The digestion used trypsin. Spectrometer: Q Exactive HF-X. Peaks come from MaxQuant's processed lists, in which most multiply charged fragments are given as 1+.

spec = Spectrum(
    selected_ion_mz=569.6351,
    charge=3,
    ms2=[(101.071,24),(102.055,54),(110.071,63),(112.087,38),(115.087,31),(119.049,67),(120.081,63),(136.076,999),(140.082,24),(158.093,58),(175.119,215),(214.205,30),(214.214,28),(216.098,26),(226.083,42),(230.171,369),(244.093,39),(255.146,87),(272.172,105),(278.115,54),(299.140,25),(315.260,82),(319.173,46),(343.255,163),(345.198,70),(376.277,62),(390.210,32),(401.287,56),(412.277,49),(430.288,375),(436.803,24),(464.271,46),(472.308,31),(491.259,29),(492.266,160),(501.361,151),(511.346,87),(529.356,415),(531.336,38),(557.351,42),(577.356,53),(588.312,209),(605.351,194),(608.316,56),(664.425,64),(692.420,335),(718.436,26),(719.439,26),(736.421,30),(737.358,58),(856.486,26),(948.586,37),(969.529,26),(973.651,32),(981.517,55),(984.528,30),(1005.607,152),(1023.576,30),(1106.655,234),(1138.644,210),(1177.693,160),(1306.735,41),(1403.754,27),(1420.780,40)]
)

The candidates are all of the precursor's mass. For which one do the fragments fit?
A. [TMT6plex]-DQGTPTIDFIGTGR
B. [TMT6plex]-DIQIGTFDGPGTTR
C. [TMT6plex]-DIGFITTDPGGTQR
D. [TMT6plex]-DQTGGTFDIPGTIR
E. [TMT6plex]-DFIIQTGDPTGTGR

Choice E, [TMT6plex]-DFIIQTGDPTGTGR. Counting the matched b and y ions gives 3 for A, 3 for B, 2 for C, 2 for D and 9 for E.

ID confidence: 99%
Peak assignments: 175.119 = y1+, 390.210 = y4+, 491.259 = y5+, 588.312 = y6+, 608.316 = y12++, 345.198 = b1+, 492.266 = b2+, 605.351 = b3+, 718.436 = b4+, 158.093 = y1-NH3+, 464.271 = a2+, 577.356 = a3+, 101.071 = Imm-Q, 112.087 = Imm-R-NH3, 120.081 = Imm-F, 230.171 = cleaved tag